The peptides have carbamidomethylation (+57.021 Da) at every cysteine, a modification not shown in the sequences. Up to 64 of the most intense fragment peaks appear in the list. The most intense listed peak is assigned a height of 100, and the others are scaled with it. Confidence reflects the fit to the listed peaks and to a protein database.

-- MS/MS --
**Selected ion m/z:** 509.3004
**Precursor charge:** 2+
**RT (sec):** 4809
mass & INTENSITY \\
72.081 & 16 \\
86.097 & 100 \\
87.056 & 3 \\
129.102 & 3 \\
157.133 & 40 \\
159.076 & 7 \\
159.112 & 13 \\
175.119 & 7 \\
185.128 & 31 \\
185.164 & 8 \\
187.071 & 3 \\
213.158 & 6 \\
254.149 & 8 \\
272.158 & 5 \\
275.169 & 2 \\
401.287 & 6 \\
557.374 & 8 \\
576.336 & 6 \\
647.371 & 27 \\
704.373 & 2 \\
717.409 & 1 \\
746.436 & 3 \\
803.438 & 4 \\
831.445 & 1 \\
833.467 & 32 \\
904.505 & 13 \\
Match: IASVATSLGAK, favoured or LASVATSLGAK, outside chance
Mass alone cannot separate the I and L versions.
Measured neutral mass: 1016.586 Da
Peaks accounted for, assuming the first:
y3 +GAK: 275.169
y6 +TSL: 576.336
y7 +A: 647.371
y8 +V: 746.436
y9 +S: 833.467
y10 +A: 904.505
b2 +IA: 185.128
b3 +S: 272.158
y1-H2O: 129.102
b3-H2O: 254.149
a2: 157.133
AS internal: 159.076
Imm-V: 72.081
Imm-L/I: 86.097

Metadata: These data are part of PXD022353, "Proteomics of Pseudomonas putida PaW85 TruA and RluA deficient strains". Organism of origin: Pseudomonas putida KT2440. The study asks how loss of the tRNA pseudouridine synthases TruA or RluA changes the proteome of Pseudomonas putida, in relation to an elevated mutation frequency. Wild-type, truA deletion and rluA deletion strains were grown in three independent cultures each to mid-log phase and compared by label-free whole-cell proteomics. Conditions of this sample: strain: PaW85 (KT2440 isogenic); material: whole cells; genotype: truA deletion; medium: M9 glucose + casamino acids; time: mid-log phase. Proteins were subjected to digestion with trypsin. These spectra were measured on LTQ Orbitrap XL.